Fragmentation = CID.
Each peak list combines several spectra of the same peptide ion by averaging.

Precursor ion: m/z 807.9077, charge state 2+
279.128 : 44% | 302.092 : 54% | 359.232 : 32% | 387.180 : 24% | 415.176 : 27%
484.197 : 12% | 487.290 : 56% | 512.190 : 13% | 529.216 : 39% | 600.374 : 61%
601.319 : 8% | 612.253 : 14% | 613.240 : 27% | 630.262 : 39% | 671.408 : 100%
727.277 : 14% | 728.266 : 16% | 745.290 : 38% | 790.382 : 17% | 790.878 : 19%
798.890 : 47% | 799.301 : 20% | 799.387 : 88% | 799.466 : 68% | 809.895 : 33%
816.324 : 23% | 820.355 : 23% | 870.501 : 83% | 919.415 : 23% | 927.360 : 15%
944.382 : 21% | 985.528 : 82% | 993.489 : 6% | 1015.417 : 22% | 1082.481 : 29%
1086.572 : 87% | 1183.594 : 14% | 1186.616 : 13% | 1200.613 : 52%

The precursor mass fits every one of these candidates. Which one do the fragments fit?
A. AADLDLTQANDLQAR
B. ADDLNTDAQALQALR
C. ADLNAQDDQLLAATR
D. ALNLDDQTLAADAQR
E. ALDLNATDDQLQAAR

B, ADDLNTDAQALQALR. The matched b and y ions number 1 for A, 17 for B, 1 for C, 0 for D and 0 for E.

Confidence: very strong, 99%
Ions assigned: {"671.41": "y6", "799.39": "parent-NH3++", "1086.57": "y10", "870.50": "y8", "985.53": "y9", "799.47": "y7", "600.37": "y5", "487.29": "y4", "302.09": "b3", "1200.61": "y11", "798.89": "parent-H2O++", "630.26": "b6", "529.22": "b5", "745.29": "b7", "359.23": "y3", "415.18": "b4", "613.24": "b6-NH3", "387.18": "a4", "816.32": "b8", "1015.42": "b10", "944.38": "b9", "799.30": "b8-NH3", "728.27": "b7-NH3", "927.36": "b9-NH3", "612.25": "b6-H2O", "1183.59": "y11-NH3", "727.28": "b7-H2O", "512.19": "b5-NH3"}